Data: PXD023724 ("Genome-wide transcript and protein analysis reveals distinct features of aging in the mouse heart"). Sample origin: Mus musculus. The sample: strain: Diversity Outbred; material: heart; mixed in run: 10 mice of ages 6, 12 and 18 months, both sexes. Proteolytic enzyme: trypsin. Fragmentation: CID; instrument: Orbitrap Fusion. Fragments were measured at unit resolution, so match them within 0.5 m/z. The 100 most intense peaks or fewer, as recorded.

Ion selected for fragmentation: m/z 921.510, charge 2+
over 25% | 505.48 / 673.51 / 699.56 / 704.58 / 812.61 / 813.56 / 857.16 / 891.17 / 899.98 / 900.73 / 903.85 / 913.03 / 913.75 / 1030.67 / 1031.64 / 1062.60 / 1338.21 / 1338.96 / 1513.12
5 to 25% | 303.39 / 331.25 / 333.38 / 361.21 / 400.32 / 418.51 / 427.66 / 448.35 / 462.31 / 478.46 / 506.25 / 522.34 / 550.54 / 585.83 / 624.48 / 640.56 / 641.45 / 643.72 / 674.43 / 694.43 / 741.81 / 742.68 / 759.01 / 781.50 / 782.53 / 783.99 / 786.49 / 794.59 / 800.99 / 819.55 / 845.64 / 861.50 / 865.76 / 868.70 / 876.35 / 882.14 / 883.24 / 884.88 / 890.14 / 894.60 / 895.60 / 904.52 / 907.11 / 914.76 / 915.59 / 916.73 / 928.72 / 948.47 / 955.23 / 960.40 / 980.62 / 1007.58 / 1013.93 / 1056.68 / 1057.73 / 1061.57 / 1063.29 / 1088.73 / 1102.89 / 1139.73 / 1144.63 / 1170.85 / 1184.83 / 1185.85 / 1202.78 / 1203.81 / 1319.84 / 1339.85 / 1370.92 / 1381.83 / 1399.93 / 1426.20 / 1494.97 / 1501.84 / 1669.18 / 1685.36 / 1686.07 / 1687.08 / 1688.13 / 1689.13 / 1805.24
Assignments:
640.56 y6
812.61 y8 +AT
1056.68 y10 +ED
418.51 b2 +[TMT6plex]-TS
505.48 b3 +S
673.51 b5 +PA
786.49 b6 +L
915.59 b7 +E
1030.67 b8 +D
1202.78 b10 +AT
794.59 y8-H2O
1319.84 y13-H2O
400.32 b2-H2O
1184.83 b10-H2O
303.39 a1
1370.92 a12
331.25 y3 or b1
674.43 b5 13C
1031.64 b8 13C
1185.85 b10-H2O 13C
1203.81 b10 13C
Peptide: [TMT6plex]-TSSPALEDATPVLGVR 99%
PTMs: a TMT 6/10/11-plex tag on the N-terminus
Formula: C77[13C]4H137N20[15N]O27
Calculated mass: 1841.0097 Da
Bond coverage: 7 of 15